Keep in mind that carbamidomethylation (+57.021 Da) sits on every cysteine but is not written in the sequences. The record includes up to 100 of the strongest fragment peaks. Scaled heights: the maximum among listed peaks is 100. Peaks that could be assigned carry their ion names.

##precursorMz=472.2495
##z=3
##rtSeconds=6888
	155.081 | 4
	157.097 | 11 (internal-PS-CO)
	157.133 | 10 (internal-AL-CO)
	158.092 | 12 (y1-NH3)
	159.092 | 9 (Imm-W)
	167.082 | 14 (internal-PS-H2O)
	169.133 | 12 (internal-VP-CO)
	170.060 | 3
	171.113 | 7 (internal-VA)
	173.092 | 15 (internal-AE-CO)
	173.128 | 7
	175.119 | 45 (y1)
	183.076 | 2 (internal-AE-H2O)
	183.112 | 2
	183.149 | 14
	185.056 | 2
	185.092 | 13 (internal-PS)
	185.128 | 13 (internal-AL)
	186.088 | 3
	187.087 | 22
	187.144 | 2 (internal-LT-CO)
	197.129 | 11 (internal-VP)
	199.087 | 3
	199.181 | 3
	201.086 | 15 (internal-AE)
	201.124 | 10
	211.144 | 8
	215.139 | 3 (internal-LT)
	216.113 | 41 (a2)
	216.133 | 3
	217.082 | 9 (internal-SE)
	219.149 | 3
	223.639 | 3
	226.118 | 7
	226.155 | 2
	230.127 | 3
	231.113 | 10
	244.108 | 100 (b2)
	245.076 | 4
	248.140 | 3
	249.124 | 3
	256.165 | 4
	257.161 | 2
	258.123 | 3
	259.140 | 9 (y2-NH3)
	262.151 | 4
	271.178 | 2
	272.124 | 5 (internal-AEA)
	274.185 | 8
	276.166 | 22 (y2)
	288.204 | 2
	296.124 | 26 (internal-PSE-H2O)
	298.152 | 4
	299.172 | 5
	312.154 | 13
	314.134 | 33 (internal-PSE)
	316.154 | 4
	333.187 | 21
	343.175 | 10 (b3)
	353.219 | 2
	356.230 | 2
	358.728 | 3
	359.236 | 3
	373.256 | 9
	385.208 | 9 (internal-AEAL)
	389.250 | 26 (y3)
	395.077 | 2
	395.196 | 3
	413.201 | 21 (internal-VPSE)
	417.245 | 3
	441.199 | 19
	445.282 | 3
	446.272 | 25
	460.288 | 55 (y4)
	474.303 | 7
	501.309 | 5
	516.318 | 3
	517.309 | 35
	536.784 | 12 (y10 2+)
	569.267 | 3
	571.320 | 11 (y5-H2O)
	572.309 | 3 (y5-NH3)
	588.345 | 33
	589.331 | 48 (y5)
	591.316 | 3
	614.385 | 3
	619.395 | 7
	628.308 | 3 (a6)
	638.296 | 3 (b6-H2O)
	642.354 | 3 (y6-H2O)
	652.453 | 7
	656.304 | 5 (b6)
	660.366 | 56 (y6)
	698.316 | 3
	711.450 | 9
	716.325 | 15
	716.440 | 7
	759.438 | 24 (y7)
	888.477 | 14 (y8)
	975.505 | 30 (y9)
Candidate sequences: {"GWVPSEVAEALTR": "99%"}
Formula: C63H99N17O20
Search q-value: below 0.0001
From protein: Glutamate-ammonia ligase adenylyltransferase (glnE, Q5LQG7)
Residues: 362-374
Apparently also in the isolation window: QFPVDEIAALASR (3+, m/z 472.92): y2 262.15, y3 333.19, y4 446.27, y5 517.31, y6 588.35, b6 716.33

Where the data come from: Species in the dataset: Alteromonas macleodii and Ruegeria pomeroyi DSS-3. Sample conditions: strain: DSS-3; material: cells; medium: glucose + acetate. Protein cleavage by trypsin. Instrument used: Orbitrap Fusion.